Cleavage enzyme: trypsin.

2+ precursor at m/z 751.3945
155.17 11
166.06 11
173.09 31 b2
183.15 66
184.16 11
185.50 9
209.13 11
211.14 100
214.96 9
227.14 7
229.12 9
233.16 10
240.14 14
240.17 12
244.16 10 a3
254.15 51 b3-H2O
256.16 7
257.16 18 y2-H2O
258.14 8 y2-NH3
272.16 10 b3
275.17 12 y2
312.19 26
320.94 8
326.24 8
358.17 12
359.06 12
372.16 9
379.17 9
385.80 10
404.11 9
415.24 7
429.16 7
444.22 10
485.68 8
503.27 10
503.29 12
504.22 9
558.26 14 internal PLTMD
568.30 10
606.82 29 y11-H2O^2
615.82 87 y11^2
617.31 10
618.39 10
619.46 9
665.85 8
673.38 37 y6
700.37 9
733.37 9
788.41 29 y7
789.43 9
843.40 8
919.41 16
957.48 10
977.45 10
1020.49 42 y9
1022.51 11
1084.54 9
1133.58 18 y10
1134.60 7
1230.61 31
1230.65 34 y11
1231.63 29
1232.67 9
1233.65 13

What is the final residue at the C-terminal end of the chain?
Lysine (K)

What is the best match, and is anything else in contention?
1. ATVPLTMDGLDLQK, near certain

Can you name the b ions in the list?
b2 and b3.

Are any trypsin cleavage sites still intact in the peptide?
None were missed.

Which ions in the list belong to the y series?
y2, y6, y7, y9, y10 and y11.

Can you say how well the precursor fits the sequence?
That is an error of -7.5 ppm, since the calculated m/z is 751.4002.